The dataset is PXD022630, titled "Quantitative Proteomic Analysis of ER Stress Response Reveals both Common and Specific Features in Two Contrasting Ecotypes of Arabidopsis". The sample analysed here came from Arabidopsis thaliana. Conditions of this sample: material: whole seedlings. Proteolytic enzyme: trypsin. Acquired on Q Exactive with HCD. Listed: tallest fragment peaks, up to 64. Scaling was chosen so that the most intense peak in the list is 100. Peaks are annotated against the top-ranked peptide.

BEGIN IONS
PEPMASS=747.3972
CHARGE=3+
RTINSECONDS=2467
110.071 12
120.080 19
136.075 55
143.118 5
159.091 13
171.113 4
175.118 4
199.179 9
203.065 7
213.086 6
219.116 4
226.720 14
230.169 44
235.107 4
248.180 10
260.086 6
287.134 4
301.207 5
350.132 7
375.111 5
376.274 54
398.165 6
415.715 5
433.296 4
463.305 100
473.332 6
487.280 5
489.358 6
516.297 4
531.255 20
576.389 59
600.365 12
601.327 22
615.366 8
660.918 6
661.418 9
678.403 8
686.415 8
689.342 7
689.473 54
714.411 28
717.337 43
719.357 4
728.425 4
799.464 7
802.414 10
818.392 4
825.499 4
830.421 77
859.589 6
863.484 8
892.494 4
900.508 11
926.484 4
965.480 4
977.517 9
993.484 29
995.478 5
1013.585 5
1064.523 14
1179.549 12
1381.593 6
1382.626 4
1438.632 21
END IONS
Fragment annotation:
y1	376.274
y2	463.305
y3	576.389
y4	689.473
b3	531.255
b4	717.337
b5	830.421
b6	993.484
b7	1064.523
b8	1179.549
b10	1381.593
b11	1438.632
a4	689.342
a6	965.480
internal-GI-CO	143.118
internal-GI	171.113
internal-DS	203.065
internal-YA	235.107
internal-SDG	260.086
internal-YAD	350.132
internal-DSDG	375.111
imm(Y)	136.075
imm(W)	159.091
tag ion	230.169
Interpretation: (tmt)-DGEWLYADSDGILISK(tmt) (confidence 0.99)
Modifications: a TMT 6/10/11-plex tag on the N-terminus and a TMT 6/10/11-plex tag on K16
Calculated mass: 2239.1778 Da
Cleavages seen: 12 of 15
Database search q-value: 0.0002
Protein: Putative 4-hydroxy-4-methyl-2-oxoglutarate aldolase 3 (At5g56260, Q9FH13)
Protein positions: 146-161
Organism: Arabidopsis thaliana
Observed mass: 2239.170 Da
Order not shown by the fragments: D1-E3, S9-D10